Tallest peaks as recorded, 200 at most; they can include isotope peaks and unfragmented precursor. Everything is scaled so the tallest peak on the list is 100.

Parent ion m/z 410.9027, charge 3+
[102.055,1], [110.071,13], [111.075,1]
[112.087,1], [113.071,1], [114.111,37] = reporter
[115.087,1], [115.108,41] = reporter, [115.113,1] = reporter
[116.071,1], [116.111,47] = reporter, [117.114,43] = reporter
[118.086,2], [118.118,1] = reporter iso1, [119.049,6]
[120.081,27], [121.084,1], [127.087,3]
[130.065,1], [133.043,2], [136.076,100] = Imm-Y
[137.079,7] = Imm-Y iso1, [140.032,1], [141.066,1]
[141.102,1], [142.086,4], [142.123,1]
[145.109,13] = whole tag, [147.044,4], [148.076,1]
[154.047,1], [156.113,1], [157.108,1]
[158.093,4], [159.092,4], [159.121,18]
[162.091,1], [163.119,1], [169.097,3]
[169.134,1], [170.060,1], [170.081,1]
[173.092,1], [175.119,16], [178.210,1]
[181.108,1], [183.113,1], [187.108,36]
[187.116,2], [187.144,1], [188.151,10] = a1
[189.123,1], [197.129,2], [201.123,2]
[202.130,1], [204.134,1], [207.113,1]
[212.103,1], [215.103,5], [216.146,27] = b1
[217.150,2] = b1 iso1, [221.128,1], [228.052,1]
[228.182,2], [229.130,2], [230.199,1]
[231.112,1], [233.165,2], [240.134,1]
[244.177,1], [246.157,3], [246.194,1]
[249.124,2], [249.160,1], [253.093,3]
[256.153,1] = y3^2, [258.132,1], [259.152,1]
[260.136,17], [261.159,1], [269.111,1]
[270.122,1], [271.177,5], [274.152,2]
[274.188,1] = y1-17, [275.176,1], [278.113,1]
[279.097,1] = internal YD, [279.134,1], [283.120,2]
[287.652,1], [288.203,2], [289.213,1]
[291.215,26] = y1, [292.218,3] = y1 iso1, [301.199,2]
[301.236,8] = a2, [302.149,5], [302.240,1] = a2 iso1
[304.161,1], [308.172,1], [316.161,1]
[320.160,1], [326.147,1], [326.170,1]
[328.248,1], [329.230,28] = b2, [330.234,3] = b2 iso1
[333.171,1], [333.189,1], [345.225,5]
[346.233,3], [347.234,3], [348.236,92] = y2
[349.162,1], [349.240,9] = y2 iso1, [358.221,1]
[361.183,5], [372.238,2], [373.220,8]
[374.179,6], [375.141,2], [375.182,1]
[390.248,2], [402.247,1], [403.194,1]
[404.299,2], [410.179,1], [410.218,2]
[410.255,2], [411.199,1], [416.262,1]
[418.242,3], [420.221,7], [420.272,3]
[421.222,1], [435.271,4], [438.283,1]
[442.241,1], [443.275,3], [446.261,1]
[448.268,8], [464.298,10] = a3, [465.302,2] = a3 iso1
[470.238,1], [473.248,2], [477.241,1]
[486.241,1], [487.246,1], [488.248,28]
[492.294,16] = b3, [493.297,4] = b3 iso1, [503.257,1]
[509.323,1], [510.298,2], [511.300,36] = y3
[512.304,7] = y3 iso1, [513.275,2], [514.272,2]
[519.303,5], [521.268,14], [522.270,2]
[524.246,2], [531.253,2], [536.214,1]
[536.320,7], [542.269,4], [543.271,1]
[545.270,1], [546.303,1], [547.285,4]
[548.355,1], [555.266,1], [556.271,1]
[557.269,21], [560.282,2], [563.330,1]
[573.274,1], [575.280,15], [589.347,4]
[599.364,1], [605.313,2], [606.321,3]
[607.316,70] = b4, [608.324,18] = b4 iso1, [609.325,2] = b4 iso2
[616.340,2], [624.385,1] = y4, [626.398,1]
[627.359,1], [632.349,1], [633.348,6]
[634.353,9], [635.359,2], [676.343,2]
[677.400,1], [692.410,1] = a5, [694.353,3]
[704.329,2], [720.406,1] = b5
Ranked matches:
1) [iTRAQ4plex]-AIYDIYGK[iTRAQ4plex] (99%)
Modifications: an iTRAQ 4-plex tag on the N-terminus and an iTRAQ 4-plex tag on K8
Formula: C53[13C]6H91N11[15N]2O15
Precursor mass error: -3.0 ppm
Explained intensity: 57%
Cleavages seen: 7 of 7
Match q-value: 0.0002
Protein match: DnaJ homolog subfamily C member 11 (Dnajc11, Q5U458)

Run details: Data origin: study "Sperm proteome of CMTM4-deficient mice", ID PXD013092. The sample comes from Mus musculus. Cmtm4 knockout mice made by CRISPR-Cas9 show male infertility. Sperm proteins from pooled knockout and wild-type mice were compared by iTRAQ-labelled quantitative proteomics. Sample conditions: material: sperm; itraq mix: Cmtm4 knockout and wild type. Protease used: trypsin. Run on Q Exactive.